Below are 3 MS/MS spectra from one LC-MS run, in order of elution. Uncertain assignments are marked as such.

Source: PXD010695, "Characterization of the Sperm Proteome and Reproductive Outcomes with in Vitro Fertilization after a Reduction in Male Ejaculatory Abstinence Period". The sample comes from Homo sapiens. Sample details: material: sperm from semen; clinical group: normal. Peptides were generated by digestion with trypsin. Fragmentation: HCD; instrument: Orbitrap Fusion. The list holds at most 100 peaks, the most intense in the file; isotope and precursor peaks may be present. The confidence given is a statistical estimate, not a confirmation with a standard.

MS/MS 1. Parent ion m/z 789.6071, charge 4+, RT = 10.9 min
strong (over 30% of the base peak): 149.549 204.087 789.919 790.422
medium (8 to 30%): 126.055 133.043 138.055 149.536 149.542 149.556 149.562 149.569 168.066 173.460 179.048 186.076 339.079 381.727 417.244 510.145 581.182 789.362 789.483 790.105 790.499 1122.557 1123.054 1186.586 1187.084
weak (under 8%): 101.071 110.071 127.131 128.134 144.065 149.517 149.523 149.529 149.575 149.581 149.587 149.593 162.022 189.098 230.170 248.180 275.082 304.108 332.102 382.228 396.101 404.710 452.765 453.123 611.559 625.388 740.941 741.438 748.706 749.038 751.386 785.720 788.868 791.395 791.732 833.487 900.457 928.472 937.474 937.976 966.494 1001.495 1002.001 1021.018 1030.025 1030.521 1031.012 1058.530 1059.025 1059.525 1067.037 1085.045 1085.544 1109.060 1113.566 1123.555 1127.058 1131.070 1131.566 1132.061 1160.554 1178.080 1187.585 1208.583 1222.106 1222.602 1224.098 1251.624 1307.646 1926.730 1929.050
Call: no reliable match
Neutral mass: 3154.399 Da

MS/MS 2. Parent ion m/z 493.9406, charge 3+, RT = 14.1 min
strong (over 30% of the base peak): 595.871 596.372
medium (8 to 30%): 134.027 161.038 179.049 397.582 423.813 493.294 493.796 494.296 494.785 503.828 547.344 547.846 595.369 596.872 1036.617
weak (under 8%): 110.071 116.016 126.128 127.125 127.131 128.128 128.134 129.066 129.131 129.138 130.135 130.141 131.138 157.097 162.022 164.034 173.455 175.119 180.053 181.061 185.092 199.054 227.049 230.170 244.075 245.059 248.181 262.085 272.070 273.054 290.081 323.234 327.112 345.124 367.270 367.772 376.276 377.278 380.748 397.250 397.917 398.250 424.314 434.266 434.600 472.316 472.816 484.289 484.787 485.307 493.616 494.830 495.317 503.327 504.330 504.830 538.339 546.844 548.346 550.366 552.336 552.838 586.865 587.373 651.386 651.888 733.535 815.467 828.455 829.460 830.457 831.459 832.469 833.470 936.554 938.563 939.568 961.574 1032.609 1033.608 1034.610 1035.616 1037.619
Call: unassigned
Neutral mass: 1478.800 Da

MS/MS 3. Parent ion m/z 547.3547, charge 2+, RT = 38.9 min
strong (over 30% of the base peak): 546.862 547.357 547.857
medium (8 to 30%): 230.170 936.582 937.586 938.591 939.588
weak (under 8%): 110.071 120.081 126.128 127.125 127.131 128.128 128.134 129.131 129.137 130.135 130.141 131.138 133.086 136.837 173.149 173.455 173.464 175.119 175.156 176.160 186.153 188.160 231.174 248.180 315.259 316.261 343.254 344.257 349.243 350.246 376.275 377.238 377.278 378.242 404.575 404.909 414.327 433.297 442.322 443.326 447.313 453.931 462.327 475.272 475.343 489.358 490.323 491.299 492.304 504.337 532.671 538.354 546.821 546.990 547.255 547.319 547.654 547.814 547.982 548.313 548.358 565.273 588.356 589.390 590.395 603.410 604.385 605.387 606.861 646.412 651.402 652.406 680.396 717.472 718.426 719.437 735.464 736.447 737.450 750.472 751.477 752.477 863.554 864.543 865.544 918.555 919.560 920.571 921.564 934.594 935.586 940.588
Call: no peptide assigned
Neutral mass: 1092.695 Da